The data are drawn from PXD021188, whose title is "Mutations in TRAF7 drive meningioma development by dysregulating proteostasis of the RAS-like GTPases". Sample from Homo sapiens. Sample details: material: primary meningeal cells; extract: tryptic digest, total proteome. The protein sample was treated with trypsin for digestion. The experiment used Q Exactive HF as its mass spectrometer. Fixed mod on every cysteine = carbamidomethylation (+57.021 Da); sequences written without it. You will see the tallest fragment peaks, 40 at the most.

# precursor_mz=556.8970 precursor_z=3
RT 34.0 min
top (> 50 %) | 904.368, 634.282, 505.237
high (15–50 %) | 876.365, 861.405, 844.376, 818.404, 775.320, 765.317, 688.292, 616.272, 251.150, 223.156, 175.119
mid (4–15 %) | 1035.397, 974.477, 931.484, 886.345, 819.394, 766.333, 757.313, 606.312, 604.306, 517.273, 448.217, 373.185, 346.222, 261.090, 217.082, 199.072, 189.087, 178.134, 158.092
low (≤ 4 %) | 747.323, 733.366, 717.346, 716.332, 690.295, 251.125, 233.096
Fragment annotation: 175.119 y1, 448.217 y4, 505.237 y5, 634.282 y6, 765.317 y7, 217.082 b2, 373.185 b3, 688.292 b6, 775.320 b7, 904.368 b8, 1035.397 b9, 158.092 y1-NH3, 616.272 y6-H2O, 876.365 y8-H2O, 199.072 b2-H2O, 757.313 b7-H2O, 886.345 b8-H2O, 189.087 a2, 747.323 a7, 233.096 int. EM-CO, 261.090 int. EM
Top candidate: SEREGESEMEGGSER
Confidence: 99%
Modified residues: none
Matched intensity: 66%
Bonds covered: 9 of 14
Protein match: Transcription elongation factor A protein-like 4 (TCEAL4, Q96EI5)
Precursor neutral mass: 1667.669 Da
Stretches of unproven order: S1-E2, E4-E6, G12-E14